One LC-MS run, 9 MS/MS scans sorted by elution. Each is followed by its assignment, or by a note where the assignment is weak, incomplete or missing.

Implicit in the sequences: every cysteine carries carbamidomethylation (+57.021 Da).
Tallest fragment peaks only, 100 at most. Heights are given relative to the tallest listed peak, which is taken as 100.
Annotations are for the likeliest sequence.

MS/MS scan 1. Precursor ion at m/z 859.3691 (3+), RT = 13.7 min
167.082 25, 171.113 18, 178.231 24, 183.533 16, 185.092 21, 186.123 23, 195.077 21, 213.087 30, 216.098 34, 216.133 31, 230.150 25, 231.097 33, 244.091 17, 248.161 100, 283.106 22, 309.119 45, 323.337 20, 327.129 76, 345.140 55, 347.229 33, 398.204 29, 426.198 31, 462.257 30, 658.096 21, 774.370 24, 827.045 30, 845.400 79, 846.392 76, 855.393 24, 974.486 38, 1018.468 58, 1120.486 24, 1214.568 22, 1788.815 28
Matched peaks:
mz,ion
248.161,y2
347.229,y3
462.257,y4
231.097,b2
345.140,b3
230.150,y2-18
774.370,y7-98
845.400,y8-98
213.087,b2-18
327.129,b3-18
426.198,b4-18
216.098,internal-TN
216.133,internal-SK
244.091,internal-DQ
Leading candidate: ETNVSKEDTDQEEKAS(+79.97)NEDVTK
Confidence: 90%
Competing matches: -
Cleavages seen: 5 of 21
Source protein: PC4 and SFRS1-interacting protein (Psip1, Q99JF8)
Order not shown by the fragments: E1-T2, V4-E18, T21-K22

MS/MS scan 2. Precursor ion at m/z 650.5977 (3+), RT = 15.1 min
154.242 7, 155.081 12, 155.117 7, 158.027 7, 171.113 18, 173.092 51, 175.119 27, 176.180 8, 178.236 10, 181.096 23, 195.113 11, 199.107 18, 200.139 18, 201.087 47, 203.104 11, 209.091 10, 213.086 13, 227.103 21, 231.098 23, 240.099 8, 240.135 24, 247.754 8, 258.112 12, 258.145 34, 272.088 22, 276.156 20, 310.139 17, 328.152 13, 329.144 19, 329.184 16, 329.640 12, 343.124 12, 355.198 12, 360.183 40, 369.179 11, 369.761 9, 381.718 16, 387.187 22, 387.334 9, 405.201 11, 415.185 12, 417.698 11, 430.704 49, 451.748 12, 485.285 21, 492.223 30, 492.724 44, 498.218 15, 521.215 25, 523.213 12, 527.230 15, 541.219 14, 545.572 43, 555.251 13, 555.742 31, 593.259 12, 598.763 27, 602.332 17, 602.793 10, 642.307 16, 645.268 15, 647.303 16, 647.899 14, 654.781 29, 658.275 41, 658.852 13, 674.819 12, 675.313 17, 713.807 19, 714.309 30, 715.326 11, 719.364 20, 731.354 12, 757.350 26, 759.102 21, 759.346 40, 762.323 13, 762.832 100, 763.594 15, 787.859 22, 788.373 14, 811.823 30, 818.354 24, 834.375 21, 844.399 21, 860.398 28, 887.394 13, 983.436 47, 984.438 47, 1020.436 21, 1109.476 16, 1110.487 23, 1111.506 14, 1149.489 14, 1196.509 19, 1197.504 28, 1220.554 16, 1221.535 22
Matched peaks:
mz,ion
175.119,y1
181.096,y3^2+
521.215,y4
658.275,y5
329.640,y5^2+
757.350,y6
983.436,y8
492.223,y8^2+
541.219,y14^3+
201.087,b2
329.144,b3
1109.476,y10-98
555.251,y10-98^2+
1196.509,y11-98
598.763,y11-98^2+
713.807,y13-98^2+
762.323,y14-98^2+
173.092,a2
310.139,internal-PTE-18
328.152,internal-PTE
415.185,internal-PTES
714.309,y13-98^2+ 13C
984.438,y8 13C
1197.504,y11-98 13C
Leading candidate: AEQPTESGS(+79.97)PEVHCGER
Confidence: 98%
Competing matches: -
Cleavages seen: 8 of 16
Source protein: Tyrosine-protein kinase receptor TYRO3 (Tyro3, P55144)
Order not shown by the fragments: A1-E2, P4-S9, P10-E11, G15-E16

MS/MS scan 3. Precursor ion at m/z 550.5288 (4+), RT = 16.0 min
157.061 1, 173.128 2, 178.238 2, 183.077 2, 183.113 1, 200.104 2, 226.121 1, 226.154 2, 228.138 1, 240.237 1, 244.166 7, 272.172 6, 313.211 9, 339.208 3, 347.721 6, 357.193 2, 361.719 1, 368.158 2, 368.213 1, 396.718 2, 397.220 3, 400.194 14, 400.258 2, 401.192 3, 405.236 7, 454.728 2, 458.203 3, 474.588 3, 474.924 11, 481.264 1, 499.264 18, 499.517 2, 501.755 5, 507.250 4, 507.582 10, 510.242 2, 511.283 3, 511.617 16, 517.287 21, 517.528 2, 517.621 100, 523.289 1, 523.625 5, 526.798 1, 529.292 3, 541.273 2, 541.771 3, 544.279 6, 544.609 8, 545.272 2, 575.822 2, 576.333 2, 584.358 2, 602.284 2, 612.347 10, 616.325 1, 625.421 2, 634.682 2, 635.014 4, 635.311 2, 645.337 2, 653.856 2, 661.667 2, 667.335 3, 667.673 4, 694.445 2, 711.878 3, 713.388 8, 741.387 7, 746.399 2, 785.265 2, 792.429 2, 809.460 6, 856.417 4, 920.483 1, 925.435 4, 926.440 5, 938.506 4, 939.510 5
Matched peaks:
mz,ion
244.166,y2
529.292,y5
616.325,y6
713.388,y7
357.193,y7^2+
667.335,y18^3+
200.104,b2
741.387,b7
939.510,b9
226.154,y2-18
511.283,y5-18
183.077,b2-17
368.158,b4-17
575.822,b11-18^2+
926.440,b17-17^2+
667.673,y18^3+ 13C
Leading candidate: AQGQIRSPTKTHT(+79.97)PSPTSPK
Confidence: 35%
Competing matches: AQGQIRSPTKT(+79.97)HTPSPTSPK, probability 25%; AQGQIRS(+79.97)PTKTHTPSPTSPK, probability 20%; AQGQIRSPT(+79.97)KTHTPSPTSPK, probability 10%
Source protein: Adenylyl cyclase-associated protein 2 (Cap2, Q9CYT6)

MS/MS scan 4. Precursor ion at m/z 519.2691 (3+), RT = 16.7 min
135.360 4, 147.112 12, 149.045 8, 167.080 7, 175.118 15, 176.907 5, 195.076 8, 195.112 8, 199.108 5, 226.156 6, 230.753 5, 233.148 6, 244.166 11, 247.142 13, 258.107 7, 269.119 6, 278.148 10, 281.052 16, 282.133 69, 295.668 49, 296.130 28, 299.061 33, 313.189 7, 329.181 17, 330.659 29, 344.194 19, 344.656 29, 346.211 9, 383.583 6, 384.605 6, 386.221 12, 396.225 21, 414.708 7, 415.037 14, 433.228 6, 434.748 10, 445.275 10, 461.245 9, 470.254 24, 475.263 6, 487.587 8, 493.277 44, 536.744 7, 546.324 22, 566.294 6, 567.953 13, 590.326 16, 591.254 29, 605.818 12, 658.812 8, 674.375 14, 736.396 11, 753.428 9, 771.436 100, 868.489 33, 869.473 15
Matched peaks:
mz,ion
147.112,y1
346.211,y3
445.275,y4
546.324,y5
674.375,y6
771.436,y7
386.221,y7^2+
868.489,y8
434.748,y8^2+
591.254,b5
296.130,b5^2+
344.656,b6^2+
329.181,y3-17
753.428,y7-18
396.225,b4-98
493.277,b5-98
247.142,b5-98^2+
590.326,b6-98
295.668,b6-98^2+
344.194,b7-98^2+
195.112,internal-PP
199.108,internal-TP
Leading candidate: S(+79.97)KTPPPPPQTVQAK
Confidence: 50%
Competing matches: SKT(+79.97)PPPPPQTVQAK, probability 45%
Source protein: Adenomatous polyposis coli protein (Apc, Q61315)

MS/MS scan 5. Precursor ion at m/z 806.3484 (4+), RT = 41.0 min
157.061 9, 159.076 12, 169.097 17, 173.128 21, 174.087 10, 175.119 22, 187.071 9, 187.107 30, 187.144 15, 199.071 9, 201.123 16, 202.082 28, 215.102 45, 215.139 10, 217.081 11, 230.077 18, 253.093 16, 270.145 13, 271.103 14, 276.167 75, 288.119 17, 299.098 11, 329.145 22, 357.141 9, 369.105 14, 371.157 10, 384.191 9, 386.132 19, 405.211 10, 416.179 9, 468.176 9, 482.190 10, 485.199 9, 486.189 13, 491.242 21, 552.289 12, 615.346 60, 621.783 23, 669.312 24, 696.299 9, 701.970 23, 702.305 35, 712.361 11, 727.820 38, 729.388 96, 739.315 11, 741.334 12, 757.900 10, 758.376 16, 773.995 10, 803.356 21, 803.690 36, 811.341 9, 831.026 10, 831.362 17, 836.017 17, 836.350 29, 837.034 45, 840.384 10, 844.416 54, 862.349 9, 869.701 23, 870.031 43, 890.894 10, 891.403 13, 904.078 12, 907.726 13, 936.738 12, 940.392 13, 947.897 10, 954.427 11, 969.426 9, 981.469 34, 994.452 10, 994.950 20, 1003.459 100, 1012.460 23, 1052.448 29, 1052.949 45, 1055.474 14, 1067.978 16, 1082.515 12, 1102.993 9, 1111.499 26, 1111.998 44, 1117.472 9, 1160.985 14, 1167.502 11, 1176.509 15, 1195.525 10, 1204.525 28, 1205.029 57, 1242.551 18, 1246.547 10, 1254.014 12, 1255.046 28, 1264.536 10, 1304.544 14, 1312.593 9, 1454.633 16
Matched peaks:
mz,ion
175.119,y1
276.167,y2
405.211,y3
615.346,y5
729.388,y6
844.416,y7
981.469,y8
491.242,y8^2+
1082.515,y9
1242.551,y10
621.783,y10^2+
1454.633,y12
727.820,y12^2+
1052.448,y17^2+
701.970,y17^3+
773.995,y19^3+
836.017,y21^3+
869.701,y22^3+
215.102,b2
329.145,b3
416.179,b4
712.361,y6-17
840.384,y14-98^2+
890.894,y15-98^2+
1003.459,y17-98^2+
1067.978,y18-98^2+
1111.499,y19-98^2+
1204.525,y21-98^2+
1255.046,y22-98^2+
485.199,b5-18
486.189,b5-17
187.107,a2
159.076,internal-TG
173.128,internal-SL-28
174.087,internal-NS-28
187.071,internal-GE
187.144,internal-LT-28
199.071,internal-ES-18
201.123,internal-SL
202.082,internal-NS
215.139,internal-LT
217.081,internal-ES
230.077,internal-DN
253.093,internal-HD
288.119,internal-TGE
702.305,y17^3+ 13C
836.350,y21^3+ 13C
870.031,y22^3+ 13C
891.403,y15-98^2+ 13C
1052.949,y17^2+ 13C
1111.998,y19-98^2+ 13C
1205.029,y21-98^2+ 13C
Leading candidate: VDNSSLTGESEPQTRS(+79.97)PDCTHDNPLETR
Confidence: 95%
Competing matches: -
Cleavages seen: 17 of 27
Source protein: Sodium/potassium-transporting ATPase subunit alpha-3 (Atp1a3, Q6PIC6)
Order not shown by the fragments: V1-D2, S5-L6, G8-E9, S10-E11, P12-S16, P17-D18, P24-L25

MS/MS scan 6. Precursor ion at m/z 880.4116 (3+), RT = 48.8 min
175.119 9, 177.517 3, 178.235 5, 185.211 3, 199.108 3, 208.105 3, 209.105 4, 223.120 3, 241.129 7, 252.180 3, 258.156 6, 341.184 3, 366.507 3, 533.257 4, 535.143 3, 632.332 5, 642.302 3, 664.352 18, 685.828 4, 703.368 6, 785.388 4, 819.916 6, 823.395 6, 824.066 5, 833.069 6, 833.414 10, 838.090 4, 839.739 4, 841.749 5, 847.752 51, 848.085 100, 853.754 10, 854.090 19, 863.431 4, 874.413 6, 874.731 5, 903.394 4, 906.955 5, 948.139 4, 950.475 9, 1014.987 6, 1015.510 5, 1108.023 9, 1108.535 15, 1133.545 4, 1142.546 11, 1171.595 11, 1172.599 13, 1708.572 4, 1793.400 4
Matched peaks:
mz,ion
175.119,y1
632.332,y6
703.368,y7
1171.595,y11
664.352,y12^2+
819.916,y15^2+
863.431,y16^2+
906.955,y17^2+
950.475,y18^2+
1014.987,y19^2+
1108.023,y20^2+
258.156,b2
1142.546,y21-98^2+
241.129,b2-17
642.302,b5-98
903.394,b8-98
685.828,b12-98^2+
1133.545,b21-98^2+
847.752,precursor-98^3+
874.413,precursor-18^3+
874.731,precursor-17^3+
199.108,internal-PT
848.085,precursor-98^3+ 13C
1172.599,y11 13C
Leading candidate: TRS(+79.97)WESSSPVDRPELEAASPTTR
Confidence: 98%
Competing matches: -
Cleavages seen: 12 of 22
Source protein: Zinc finger C3HC-type protein 1 (Zc3hc1, Q80YV2)
Order not shown by the fragments: T1-R2, P9-D11, P13-E16, A18-T22

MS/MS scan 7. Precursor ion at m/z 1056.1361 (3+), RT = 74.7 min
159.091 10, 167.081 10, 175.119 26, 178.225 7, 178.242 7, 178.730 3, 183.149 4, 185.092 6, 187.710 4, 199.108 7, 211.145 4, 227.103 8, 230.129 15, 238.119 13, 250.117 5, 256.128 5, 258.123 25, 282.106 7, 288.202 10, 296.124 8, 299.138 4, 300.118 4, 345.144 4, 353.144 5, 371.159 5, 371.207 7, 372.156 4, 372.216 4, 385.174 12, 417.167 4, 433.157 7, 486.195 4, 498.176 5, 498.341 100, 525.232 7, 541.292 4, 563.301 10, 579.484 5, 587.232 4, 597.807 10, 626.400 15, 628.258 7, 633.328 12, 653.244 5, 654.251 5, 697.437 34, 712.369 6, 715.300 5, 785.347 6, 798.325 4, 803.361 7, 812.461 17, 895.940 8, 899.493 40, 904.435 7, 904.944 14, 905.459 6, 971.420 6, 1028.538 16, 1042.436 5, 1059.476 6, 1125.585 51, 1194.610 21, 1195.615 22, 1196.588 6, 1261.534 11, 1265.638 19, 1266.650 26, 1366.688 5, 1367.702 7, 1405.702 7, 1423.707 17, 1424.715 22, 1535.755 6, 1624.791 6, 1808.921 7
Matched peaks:
mz,ion
175.119,y1
288.202,y2
498.341,y4
626.400,y5
697.437,y6
812.461,y7
899.493,y8
1028.538,y9
1125.585,y10
563.301,y10^2+
258.123,b2
371.207,b3
803.361,b7
1059.476,b10
1261.534,b12
1194.610,y11-98
597.807,y11-98^2+
1265.638,y12-98
633.328,y12-98^2+
1366.688,y13-98
1423.707,y14-98
712.369,y14-98^2+
904.435,y18-98^2+
785.347,b7-18
971.420,b9-17
1042.436,b10-17
230.129,a2
167.081,internal-PS-18
183.149,internal-PL-28
185.092,internal-PS
199.108,internal-PE-28
211.145,internal-PL
227.103,internal-PE
238.119,internal-PSA-18
256.128,internal-PSA
282.106,internal-SDP-18
300.118,internal-SDP
371.159,internal-ASDP
385.174,internal-PSAE
433.157,internal-STED
628.258,internal-PESDAQ
159.091,imm. W
1195.615,y11-98 13C
1266.650,y12-98 13C
1367.702,y13-98 13C
1424.715,y14-98 13C
Leading candidate: WALSTEDANASDPSAEGTAS(+79.97)PESDAQPLIR
Confidence: 99%
Competing matches: -
Cleavages seen: 14 of 29
Source protein: Cytospin-B (Specc1, Q5SXY1)
Order not shown by the fragments: W1-A2, S4-D7, A8-A10, S11-D12, P13-S20, P27-L28

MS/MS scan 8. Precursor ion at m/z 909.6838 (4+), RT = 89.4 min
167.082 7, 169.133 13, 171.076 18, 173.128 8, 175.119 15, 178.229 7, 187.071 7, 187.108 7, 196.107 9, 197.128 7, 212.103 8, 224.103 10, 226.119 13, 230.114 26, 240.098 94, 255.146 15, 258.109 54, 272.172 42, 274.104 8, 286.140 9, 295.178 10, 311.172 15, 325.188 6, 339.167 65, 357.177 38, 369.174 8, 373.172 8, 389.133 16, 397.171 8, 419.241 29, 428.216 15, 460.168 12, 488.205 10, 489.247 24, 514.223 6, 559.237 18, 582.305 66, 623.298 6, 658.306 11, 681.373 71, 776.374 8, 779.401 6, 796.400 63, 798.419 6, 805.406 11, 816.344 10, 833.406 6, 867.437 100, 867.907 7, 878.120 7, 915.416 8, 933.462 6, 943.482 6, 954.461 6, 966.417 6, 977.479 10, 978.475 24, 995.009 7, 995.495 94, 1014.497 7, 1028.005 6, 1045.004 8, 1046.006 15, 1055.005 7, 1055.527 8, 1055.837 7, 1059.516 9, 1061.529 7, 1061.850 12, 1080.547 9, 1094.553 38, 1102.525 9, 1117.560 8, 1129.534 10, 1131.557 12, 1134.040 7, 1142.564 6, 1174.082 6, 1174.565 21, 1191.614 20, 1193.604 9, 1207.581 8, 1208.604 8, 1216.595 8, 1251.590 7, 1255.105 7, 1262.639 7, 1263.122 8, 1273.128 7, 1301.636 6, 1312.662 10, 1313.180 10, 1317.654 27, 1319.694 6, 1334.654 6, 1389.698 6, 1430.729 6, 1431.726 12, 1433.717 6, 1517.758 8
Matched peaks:
mz,ion
175.119,y1
272.172,y2
419.241,y3
582.305,y4
681.373,y5
796.400,y6
867.437,y7
995.495,y8
1191.614,y10
171.076,b2
258.109,b3
357.177,b4
428.216,b5
816.344,b9
1142.564,b12
255.146,y2-17
977.479,y8-18
978.475,y8-17
489.247,y8-18^2+
1317.654,y12-98
1262.639,y23-98^2+
240.098,b3-18
339.167,b4-18
1102.525,b22-17^2+
230.114,a3
169.133,internal-PV-28
187.071,internal-AD
187.108,internal-SV
197.128,internal-PV
274.104,internal-ADS
286.140,internal-VAD
325.188,internal-PVQ
373.172,internal-SVAD
389.133,internal-ADSD
Leading candidate: (+42.01)-AGSVADSDAVVKLDDGHLNNSLGS(+79.97)PVQADVYFPR
Confidence: 90%
Competing matches: (+42.01)-AGSVADSDAVVKLDDGHLNNS(+79.97)LGSPVQADVYFPR, probability 10%
Cleavages seen: 15 of 33
Source protein: Galectin-related protein (Lgalsl, Q8VED9)
Order not shown by the fragments: A1-G2, D6-A9, V10-K12, L13-S24, P25-V26

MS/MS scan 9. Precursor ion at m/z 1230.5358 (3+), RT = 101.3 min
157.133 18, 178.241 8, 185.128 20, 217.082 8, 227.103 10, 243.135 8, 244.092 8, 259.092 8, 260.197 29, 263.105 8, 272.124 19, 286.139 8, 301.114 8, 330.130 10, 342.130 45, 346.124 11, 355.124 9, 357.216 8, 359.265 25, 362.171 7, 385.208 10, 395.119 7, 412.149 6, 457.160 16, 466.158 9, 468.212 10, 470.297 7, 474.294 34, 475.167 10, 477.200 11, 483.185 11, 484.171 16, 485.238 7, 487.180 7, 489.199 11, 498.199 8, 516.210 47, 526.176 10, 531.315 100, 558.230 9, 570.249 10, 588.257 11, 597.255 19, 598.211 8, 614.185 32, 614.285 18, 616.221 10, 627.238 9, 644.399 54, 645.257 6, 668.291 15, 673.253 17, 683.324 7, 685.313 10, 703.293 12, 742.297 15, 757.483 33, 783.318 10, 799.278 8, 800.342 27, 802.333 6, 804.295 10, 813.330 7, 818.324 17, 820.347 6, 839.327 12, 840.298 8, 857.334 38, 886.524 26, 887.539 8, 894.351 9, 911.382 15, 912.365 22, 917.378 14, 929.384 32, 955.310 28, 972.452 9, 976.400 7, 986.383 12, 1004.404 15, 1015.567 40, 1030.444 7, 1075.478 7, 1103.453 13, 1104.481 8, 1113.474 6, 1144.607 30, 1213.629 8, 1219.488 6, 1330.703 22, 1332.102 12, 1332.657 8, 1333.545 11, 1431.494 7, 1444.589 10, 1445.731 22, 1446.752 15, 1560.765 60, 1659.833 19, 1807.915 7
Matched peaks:
mz,ion
260.197,y2
359.265,y3
474.294,y4
531.315,y5
644.399,y6
757.483,y7
886.524,y8
1015.567,y9
1144.607,y10
1330.703,y12
1445.731,y13
1560.765,y14
1659.833,y15
185.128,b2
485.238,b5
614.285,b6
685.313,b7
800.342,b8
929.384,b9
1113.474,b11
1213.629,y11-18
1332.102,y24-98^2+
468.212,b5-17
597.255,b6-17
668.291,b7-17
783.318,b8-17
911.382,b9-18
912.365,b9-17
1444.589,b14-98
157.133,a2
217.082,internal-SE
227.103,internal-EP
243.135,internal-LE
244.092,internal-EN
259.092,internal-EE
263.105,internal-DF
272.124,internal-GDV
286.139,internal-LGD
301.114,internal-ENG
330.130,internal-VDD
342.130,internal-DEP
346.124,internal-SEE
362.171,internal-DFV
385.208,internal-LGDV
457.160,internal-DPED
475.167,internal-SEEE
477.200,internal-DFVD
489.199,internal-PEDF
614.185,internal-PSFS(+79.97)D
703.293,internal-PEDFVD
Leading candidate: ALENGEADEPSFS(+79.97)DPEDFVDDVSEEELLGDVLK
Confidence: 85%
Competing matches: ALENGEADEPS(+79.97)FSDPEDFVDDVSEEELLGDVLK, probability 10%
Cleavages seen: 20 of 32
Source protein: Eukaryotic translation initiation factor 3 subunit B (Eif3b, Q8JZQ9)
Order not shown by the fragments: A1-L2, E3-G5, P10-S11, F12-F18, V22-S23, L32-K33

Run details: Organism: Mus musculus. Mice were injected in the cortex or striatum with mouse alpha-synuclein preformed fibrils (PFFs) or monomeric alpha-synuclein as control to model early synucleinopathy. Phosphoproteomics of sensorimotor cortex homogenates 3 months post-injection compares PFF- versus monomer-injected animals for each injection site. Sample conditions: strain: C57; material: sensorimotor cortex homogenate; treatment: alpha-synuclein preformed fibrils; time: 3 months post-injection; extract: phosphopeptide enrichment (PolyMAC). The peptides result from digestion with trypsin. Precursors were fragmented using HCD; instrument: Orbitrap Fusion Lumos.